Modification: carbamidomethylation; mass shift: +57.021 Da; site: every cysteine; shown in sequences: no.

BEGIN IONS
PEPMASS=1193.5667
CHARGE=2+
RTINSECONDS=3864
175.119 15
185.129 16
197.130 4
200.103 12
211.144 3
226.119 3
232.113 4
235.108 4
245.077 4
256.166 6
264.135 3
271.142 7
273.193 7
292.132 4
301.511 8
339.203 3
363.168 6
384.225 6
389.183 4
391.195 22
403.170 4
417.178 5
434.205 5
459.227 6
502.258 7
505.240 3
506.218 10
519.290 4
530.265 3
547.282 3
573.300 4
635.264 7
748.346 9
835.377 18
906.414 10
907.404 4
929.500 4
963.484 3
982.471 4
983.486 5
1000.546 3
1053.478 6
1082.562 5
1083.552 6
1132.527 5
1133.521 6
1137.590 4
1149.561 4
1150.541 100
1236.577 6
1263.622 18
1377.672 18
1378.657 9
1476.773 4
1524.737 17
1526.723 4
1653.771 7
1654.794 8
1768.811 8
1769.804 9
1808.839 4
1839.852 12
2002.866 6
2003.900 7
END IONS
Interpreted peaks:
175.119 y1
185.129 b2
200.103 internal AQ
211.144 internal LP
235.108 internal YA
245.077 internal DE
256.166 b3
264.135 internal QY-CO
271.142 internal AAQ
292.132 internal QY
363.168 internal AQY
384.225 b4
391.195 y3
434.205 internal AAQY
506.218 y4
519.290 a5
530.265 b5-NH3
547.282 b5
635.264 y5
748.346 y6
835.377 y7
906.414 y8
1053.478 y9
1132.527 y10-H2O
1133.521 y10-NH3
1150.541 y10
1236.577 b11
1263.622 y11
1377.672 y12
1524.737 y13
1653.771 y14
1768.811 y15
1769.804 y15 M+1
1839.852 y16
2002.866 y17
Leading candidate: LAAQYADEFNLPFASIEDSER, probability 99%
PTMs: none
Elemental formula: C106H156N26O37
Precursor mass error: +2.7 ppm
Cleavages seen: 18 of 20
Neutral mass: 2385.119 Da

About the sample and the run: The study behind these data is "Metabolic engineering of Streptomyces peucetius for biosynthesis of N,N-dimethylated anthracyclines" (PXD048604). Organism(s): Streptomyces peucetius subsp. caesius. Digest: trypsin. Data were collected with HCD fragmentation on Q Exactive HF.